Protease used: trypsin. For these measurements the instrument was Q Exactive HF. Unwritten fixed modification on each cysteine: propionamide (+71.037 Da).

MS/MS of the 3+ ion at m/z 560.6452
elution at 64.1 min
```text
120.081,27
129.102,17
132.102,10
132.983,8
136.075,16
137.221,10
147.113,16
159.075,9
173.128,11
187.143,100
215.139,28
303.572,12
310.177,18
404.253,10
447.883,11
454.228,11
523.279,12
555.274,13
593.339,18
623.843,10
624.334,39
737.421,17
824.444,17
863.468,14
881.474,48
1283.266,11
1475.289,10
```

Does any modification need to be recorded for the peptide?
No modification to report.

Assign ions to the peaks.
y1 +K: 147.11
y2 +Y: 310.18
y5 +TNV: 624.33
y6 +L: 737.42
y7 +S: 824.44
y8 +G: 881.47
b2 +TI: 215.14
y1-H2O: 129.10
y8-H2O: 863.47
a2: 187.14
internal TG: 159.08
immonium Y: 136.08

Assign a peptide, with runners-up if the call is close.
TILATGELGSLTNVYK
Reliability: near certain, 99%
Alternative assignments: -

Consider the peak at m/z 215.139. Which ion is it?
Identity of m/z 215.139: b2 - the first 2 residues (TI), charge 1+.

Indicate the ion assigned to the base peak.
m/z 187.143 is labelled a2, which refers to the first 2 residues (TI), charge 1+, minus CO.

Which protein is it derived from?
Deoxyribose-phosphate aldolase (DERA, Q3T0V9), residues 189 to 204.